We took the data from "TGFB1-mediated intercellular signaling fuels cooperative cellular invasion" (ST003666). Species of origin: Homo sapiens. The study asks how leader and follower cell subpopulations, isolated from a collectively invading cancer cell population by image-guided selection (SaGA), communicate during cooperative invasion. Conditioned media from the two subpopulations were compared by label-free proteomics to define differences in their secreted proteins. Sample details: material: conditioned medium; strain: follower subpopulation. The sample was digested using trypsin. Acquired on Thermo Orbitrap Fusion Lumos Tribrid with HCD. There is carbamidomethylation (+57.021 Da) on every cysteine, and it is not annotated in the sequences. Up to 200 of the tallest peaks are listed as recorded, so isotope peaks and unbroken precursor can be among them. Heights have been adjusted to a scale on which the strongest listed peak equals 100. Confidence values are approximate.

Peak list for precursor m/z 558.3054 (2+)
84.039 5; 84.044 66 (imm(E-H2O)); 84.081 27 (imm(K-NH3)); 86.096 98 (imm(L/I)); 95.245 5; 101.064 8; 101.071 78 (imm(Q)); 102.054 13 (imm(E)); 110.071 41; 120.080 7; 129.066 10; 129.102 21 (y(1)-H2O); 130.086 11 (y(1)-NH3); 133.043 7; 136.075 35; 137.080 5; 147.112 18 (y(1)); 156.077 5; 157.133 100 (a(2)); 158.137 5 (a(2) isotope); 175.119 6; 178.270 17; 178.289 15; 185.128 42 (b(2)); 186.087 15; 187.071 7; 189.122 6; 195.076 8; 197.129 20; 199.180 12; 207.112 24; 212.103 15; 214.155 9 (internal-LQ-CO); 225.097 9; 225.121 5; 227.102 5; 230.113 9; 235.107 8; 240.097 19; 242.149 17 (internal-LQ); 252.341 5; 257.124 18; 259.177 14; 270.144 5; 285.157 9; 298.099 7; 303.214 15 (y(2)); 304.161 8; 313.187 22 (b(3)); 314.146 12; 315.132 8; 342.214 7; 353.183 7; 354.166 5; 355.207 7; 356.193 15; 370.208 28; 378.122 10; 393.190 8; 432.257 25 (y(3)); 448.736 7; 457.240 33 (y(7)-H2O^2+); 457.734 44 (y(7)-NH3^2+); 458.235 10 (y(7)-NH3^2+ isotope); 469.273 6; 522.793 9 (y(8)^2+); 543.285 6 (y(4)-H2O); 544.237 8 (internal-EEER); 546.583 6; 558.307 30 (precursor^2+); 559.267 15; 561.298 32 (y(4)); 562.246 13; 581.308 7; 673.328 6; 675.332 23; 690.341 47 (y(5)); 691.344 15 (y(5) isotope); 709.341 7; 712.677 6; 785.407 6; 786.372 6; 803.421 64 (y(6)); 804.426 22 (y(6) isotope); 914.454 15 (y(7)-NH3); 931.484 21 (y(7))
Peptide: ALQLEEERK
Confidence in the match: 99%
Monoisotopic mass: 1114.5982 Da | Mass error: -1.8 ppm | Species: Homo sapiens